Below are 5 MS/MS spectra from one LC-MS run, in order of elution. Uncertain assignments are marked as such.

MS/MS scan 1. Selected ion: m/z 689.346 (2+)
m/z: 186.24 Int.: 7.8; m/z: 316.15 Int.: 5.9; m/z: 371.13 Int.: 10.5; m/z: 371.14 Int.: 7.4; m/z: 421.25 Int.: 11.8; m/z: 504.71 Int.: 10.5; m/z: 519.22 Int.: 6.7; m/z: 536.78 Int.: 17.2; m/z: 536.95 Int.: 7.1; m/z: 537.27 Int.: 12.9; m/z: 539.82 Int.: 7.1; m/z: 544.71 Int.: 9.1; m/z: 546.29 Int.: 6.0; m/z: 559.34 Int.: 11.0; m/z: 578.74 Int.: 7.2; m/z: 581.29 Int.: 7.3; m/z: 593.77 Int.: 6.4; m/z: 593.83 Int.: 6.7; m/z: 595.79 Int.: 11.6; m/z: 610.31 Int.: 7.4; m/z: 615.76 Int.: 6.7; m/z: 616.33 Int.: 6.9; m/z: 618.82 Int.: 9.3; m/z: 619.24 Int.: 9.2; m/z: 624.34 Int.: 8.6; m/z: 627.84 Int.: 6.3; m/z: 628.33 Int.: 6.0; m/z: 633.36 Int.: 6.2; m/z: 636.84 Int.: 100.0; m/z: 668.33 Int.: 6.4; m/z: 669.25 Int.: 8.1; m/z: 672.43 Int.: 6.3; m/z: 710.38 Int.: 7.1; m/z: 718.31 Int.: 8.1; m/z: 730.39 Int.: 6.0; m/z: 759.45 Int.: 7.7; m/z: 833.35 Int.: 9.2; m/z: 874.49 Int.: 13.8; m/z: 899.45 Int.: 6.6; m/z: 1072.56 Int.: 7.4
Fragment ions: 559.34 is y5 | 619.24 is b5 | 672.43 is y6 | 759.45 is y7 | 874.49 is y8
Putative peptide: [+57.0215]-SLDMDSIIAEVK
Estimated confidence: long shot
Not ruled out: SLDM[+57.0215]DSIIAEVK (long shot)
Observed mass: 1376.677 Da

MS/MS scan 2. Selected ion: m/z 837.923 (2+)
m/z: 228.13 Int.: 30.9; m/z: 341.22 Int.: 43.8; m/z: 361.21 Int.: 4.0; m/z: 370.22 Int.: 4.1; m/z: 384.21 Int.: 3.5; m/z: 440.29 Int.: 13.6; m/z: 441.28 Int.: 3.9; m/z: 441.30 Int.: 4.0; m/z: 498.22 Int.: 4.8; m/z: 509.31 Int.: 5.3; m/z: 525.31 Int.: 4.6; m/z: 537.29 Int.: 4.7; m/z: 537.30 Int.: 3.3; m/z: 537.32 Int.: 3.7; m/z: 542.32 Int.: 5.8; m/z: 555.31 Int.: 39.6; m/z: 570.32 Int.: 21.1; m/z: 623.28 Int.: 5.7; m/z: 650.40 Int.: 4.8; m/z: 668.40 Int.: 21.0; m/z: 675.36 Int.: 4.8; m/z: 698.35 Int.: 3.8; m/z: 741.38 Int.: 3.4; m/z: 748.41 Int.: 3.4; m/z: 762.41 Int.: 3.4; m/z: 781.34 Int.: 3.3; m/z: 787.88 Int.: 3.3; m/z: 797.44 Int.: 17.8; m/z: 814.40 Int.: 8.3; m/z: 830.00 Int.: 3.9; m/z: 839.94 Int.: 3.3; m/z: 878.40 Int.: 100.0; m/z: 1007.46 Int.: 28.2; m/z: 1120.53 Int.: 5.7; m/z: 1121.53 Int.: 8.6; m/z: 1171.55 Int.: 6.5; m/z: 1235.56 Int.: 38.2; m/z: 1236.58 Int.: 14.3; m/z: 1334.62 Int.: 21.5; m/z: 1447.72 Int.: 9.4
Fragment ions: 228.13 is b2 | 341.22 is b3 | 361.21 is y3 | 440.29 is b4 | 537.30 is b5-H2O | 555.31 is b5 | 623.28 is y5 | 650.40 is b6-H2O | 668.40 is b6 | 797.44 is b7 | 814.40 is y8-CH4SO | 878.40 is y8 | 1007.46 is y9 | 1120.53 is y10 | 1171.55 is y11-CH4SO | 1235.56 is y11 | 1334.62 is y12 | 1447.72 is y13
Putative peptide: [+57.0215]-AVLVDLEPGTM[+15.9949]DSVR
Estimated confidence: likely
Observed mass: 1673.831 Da

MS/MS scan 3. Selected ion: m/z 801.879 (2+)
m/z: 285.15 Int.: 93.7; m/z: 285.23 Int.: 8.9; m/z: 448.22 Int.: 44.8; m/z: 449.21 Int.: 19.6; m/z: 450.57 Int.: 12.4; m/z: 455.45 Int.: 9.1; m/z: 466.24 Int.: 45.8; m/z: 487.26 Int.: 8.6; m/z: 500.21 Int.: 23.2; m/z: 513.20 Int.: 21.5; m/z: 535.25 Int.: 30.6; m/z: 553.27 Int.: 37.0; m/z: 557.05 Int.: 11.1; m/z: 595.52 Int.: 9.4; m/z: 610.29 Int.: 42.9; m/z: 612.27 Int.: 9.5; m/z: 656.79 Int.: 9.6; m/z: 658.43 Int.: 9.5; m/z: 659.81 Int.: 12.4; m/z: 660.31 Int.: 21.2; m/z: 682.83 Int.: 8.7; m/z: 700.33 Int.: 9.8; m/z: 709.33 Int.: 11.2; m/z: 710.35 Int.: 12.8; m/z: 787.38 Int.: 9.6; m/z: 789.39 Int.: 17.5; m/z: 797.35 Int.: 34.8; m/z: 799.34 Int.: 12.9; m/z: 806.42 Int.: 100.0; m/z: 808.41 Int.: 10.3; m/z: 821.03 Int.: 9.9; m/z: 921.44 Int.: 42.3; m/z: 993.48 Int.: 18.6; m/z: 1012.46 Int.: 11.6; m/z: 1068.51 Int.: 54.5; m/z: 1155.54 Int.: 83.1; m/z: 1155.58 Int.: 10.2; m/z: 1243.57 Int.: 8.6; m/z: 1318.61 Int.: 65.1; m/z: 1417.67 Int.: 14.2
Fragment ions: 285.15 is b3 | 448.22 is b4 | 449.21 is y3-NH3 | 466.24 is y3 | 513.20 is int YSFD | 535.25 is b5 | 553.27 is y4 | 610.29 is y5 | 659.81 is y11(2+) | 700.33 is y12-H2O(2+) | 709.33 is y12(2+) | 789.39 is y7-NH3 | 797.35 is b7 | 806.42 is y7 | 921.44 is y8 | 993.48 is b9 | 1068.51 is y9 | 1155.54 is y10 | 1318.61 is y11 | 1417.67 is y12
Putative peptide: [+57.0215]-GAVYSFDPVGSYQR
Estimated confidence: likely
Observed mass: 1601.743 Da

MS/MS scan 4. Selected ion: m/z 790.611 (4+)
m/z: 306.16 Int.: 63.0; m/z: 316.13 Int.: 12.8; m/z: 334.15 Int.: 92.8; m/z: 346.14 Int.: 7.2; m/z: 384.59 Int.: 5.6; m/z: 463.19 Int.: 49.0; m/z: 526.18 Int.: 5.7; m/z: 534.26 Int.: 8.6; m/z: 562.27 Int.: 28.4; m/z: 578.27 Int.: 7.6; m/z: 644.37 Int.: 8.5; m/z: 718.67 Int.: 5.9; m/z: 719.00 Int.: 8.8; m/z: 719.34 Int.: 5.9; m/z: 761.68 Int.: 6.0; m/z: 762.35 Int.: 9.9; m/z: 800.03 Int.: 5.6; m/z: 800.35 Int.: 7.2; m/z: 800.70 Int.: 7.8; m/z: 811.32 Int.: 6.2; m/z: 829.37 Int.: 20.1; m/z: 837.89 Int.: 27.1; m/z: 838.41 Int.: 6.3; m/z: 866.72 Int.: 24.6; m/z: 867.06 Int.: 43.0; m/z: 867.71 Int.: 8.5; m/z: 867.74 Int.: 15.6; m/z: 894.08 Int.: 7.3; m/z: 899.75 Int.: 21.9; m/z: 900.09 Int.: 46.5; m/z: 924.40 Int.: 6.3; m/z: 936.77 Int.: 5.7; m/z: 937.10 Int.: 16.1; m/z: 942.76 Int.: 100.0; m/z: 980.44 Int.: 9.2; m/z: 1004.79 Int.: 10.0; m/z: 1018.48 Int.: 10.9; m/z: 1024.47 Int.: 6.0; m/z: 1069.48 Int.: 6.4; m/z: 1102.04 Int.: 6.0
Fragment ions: 306.16 is a2 | 316.13 is int WE | 334.15 is b2 | 463.19 is b3 | 562.27 is b4 | 578.27 is y10(2+) | 644.37 is y5 | 718.67 is y19(3+) | 761.68 is y20(3+) | 800.03 is y21(3+) | 829.37 is y15-NH3(2+) | 837.89 is y15(2+) | 866.72 is y23(3+) | 867.06 is y23(3+) isotope | 899.75 is y24(3+) | 900.09 is y24(3+) isotope | 942.76 is y25(3+) | 980.44 is y18(2+) | 1004.79 is y26(3+) | 1018.48 is y9
Putative peptide: FWEVISDEH[+57.0215]GIDPTGTYHGDSDLQLDR
Estimated confidence: long shot
Not ruled out: FWEVISD[+57.0215]EHGIDPTGTYHGDSDLQLDR (long shot); FWEVISDE[+57.0215]HGIDPTGTYHGDSDLQLDR (long shot)
Observed mass: 3158.415 Da

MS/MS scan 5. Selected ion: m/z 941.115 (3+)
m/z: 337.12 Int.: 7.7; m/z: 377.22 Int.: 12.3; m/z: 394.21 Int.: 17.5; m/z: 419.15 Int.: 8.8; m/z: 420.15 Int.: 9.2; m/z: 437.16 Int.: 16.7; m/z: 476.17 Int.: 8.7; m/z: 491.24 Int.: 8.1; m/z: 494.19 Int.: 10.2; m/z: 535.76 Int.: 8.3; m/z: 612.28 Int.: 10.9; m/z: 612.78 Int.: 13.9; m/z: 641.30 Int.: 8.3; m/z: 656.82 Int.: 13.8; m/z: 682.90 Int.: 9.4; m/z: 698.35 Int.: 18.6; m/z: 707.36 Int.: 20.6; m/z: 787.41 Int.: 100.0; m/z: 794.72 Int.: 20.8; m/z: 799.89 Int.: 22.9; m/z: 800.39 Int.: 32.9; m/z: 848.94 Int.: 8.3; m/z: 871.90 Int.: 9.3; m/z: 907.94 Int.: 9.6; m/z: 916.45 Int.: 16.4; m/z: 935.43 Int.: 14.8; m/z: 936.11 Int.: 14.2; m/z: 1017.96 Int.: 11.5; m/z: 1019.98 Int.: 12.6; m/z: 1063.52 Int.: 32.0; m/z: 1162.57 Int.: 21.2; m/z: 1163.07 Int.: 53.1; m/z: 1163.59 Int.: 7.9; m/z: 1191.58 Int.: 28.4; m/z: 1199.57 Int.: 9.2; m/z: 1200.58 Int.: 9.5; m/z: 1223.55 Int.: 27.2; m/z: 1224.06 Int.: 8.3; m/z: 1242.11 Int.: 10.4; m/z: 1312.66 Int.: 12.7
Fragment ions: none
Putative peptide: unknown
Observed mass: 2820.323 Da

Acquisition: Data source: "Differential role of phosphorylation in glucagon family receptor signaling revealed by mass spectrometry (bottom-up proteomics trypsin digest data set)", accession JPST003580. Species: Homo sapiens. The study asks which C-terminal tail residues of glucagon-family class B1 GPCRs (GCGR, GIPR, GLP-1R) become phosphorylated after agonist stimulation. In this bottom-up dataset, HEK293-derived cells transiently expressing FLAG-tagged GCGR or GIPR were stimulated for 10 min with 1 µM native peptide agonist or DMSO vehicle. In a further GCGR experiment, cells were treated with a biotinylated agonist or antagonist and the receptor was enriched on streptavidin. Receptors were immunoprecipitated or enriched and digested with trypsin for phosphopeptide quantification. The sample: strain: FreeStyle 293-F; material: cells; treatment: GIP (1-42); dose: 1 µM; time: 10 min. The proteins underwent trypsin digestion.